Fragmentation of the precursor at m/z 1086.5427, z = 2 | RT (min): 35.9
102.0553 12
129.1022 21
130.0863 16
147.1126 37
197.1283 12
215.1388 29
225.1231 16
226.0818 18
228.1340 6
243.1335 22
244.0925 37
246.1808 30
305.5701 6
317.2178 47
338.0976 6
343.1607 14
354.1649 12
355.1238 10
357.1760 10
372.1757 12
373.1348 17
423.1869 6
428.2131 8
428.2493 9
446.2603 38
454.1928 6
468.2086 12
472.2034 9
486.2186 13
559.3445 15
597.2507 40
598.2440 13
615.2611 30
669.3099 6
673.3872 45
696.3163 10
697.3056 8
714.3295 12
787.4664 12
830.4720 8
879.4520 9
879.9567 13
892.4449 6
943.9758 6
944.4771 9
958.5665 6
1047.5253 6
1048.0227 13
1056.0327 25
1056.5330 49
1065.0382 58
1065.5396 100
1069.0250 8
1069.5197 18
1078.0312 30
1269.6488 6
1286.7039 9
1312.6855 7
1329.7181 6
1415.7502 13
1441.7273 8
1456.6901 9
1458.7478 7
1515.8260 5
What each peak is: a1 102.0553 | y1-H2O 129.1022 | y1-NH3 130.0863 | y1 147.1126 | a2 215.1388 | b2-H2O 225.1231 | int EN-H2O 226.0818 | int NI 228.1340 | b2 243.1335 | int EN 244.0925 | y2 246.1808 | y3 317.2178 | int NEV 343.1607 | b3-H2O 354.1649 | int ENE-H2O 355.1238 | int LEN 357.1760 | b3 372.1757 | int ENE 373.1348 | int NIEA 428.2131 | y4-H2O 428.2493 | y4 446.2603 | b4-H2O 468.2086 | int ENEV 472.2034 | b4 486.2186 | y5 559.3445 | b5-H2O 597.2507 | b5 615.2611 | y6 673.3872 | b6-H2O 696.3163 | b6-NH3 697.3056 | b6 714.3295 | y7 830.4720 | y15-NH3^2 892.4449 | y8 958.5665 | precursor-NH3^2 1078.0312 | y11-NH3 1312.6855 | y11 1329.7181 | y12-NH3 1441.7273 | y12 1458.7478
Ranked matches:
1. ELENEVENEQKR[Deamidated]NIEAVK [0.90]
Calculated monoisotopic mass: 2171.0706 Da | Matched intensity: 62% | Bonds covered: 14 of 17 | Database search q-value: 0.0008 | Measured neutral mass: 2171.071 Da | Residues whose order the peaks leave open: E1-L2, N8-Q10

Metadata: The sample is from Mus musculus. Male mice were fed a heavy-lysine SILAC diet for 3-week pulses at different ages (weaning to 7 weeks, with or without a 3-week light chase; 12–15 weeks; 42–45 weeks). The study measured new protein incorporation into cartilage, bone, skin and plasma to follow proteome turnover during skeletal growth and ageing. The sample: treatment: pulsed SILAC heavy lysine diet. Digestion enzyme: trypsin. Frag. method: HCD.